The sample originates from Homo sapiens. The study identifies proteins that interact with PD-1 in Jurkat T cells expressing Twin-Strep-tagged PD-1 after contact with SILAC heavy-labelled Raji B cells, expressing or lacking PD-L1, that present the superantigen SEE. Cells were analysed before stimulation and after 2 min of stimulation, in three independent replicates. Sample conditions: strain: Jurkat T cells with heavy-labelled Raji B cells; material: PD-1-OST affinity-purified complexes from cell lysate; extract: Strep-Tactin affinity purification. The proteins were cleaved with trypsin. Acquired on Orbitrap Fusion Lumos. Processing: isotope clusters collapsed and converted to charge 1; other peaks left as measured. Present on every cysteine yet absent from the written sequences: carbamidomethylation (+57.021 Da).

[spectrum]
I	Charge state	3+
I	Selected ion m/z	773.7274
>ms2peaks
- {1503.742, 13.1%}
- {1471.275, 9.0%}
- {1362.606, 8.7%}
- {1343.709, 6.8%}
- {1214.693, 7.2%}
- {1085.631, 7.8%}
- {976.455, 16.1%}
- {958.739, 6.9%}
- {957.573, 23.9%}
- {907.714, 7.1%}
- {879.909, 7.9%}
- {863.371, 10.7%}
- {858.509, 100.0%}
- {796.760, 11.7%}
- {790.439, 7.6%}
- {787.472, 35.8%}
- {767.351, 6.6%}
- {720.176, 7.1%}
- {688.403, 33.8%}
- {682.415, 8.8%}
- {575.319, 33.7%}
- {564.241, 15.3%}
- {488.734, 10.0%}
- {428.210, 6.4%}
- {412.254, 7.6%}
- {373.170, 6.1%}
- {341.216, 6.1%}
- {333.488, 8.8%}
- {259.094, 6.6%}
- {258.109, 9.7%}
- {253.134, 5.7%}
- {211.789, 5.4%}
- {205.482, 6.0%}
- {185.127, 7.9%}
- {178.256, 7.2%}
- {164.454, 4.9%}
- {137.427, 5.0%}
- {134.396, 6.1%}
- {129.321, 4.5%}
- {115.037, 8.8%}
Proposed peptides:
* QGQYSPMAIEEQVAVIYAGVR[Label:13C(6)15N(4)] (99%)
Mass error: -0.0 ppm
Backbone bonds with an ion: 12 of 20
From protein: ATP synthase F(1) complex subunit alpha, mitochondrial (ATP5F1A, P25705)
Protein positions: 473-493
Interpreted peaks: 185.13 is y1, 341.22 is y3, 412.25 is y4, 575.32 is y5, 688.40 is y6, 787.47 is y7, 858.51 is y8, 957.57 is y9, 1085.63 is y10, 1343.71 is y12, 564.24 is b5, 863.37 is b8, 976.46 is b9, 1362.61 is b12, 258.11 is int(EQ), 259.09 is int(EE)